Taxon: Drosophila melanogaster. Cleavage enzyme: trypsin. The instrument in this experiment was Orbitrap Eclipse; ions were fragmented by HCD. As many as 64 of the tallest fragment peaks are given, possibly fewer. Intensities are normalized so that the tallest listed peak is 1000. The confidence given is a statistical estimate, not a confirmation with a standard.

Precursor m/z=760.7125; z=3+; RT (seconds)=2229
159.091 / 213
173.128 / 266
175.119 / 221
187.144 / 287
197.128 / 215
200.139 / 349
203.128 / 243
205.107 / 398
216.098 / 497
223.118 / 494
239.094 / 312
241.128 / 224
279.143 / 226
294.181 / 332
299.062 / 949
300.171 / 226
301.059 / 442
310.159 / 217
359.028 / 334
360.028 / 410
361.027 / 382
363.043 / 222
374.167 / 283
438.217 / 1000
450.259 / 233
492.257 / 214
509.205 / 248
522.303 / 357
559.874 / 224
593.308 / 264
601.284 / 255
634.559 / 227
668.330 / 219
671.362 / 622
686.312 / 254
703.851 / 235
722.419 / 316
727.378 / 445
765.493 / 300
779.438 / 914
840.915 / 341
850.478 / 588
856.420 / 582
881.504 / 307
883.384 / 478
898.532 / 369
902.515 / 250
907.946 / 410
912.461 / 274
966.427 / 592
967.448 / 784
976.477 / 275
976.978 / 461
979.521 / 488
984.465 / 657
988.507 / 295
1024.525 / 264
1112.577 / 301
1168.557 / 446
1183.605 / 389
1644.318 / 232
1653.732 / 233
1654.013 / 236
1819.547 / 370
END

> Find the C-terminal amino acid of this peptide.
Lysine, i.e. K.

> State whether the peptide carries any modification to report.
Affirmative: carbamidomethylation on C5.

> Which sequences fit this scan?
1) NTLHC[+57.0215]WATIAKQEGTGAFFK (firm)

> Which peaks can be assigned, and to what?
- 294.181: y(2)
- 727.378: y(7)
- 856.420: y(8)
- 984.465: y(9)
- 1112.577: y(10)
- 1183.605: y(11)
- 907.946: y(16)++
- 976.477: y(17)++
- 216.098: b(2)
- 883.384: b(7)
- 1168.557: b(10)
- 967.448: y(9)-NH3
- 966.427: b(8)-H2O
- 703.851: b(12)-H2O++
- 159.091: imm. W
- 976.978: y(17)++ isotope

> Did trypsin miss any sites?
Count: 1. Location: after K11.